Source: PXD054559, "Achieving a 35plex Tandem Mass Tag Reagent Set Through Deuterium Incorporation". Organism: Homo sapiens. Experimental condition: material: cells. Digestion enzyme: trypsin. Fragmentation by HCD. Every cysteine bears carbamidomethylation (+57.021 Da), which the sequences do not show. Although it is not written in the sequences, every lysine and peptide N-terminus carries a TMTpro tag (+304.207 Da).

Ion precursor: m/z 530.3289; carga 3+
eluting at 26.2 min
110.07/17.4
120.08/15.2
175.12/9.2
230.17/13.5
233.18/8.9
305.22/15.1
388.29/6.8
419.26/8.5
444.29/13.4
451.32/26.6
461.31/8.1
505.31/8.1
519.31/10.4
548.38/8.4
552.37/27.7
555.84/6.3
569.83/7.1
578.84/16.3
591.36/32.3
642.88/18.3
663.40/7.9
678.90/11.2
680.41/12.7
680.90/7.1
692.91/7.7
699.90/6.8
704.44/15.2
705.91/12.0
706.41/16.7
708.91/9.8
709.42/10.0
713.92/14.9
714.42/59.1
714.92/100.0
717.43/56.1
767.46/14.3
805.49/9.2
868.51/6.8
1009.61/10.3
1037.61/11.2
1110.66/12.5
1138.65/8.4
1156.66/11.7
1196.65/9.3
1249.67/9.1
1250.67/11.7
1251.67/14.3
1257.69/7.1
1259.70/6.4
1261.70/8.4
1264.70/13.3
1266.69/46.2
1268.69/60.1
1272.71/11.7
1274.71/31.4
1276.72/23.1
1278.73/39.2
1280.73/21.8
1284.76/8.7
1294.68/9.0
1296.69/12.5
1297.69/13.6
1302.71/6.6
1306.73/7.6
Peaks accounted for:
451.32: y1
552.37: y2
767.46: y4
868.51: y5
461.31: b1
1037.61: b6
519.31: b6 2+
1138.65: b7
569.83: b7 2+
663.40: y3-NH3
1110.66: y7-H2O
591.36: b2-NH3
704.44: b3-NH3
805.49: b4-NH3
1009.61: a6
120.08: immonium F
305.22: tag ion
Interpretation: RFLTSQTK - 0.99
Chemical formula: C59[13C]14H123N15[15N]4O19
Theoretical neutral mass: 1587.9594 Da
Precursor mass error: +3.5 ppm
Matched intensity: 22%
Cleavages seen: 5 of 7
Protein match: Leucine-rich repeat-containing protein 47 (LRRC47, Q8N1G4)
Protein's organism: Homo sapiens
Precursor neutral mass: 1587.965 Da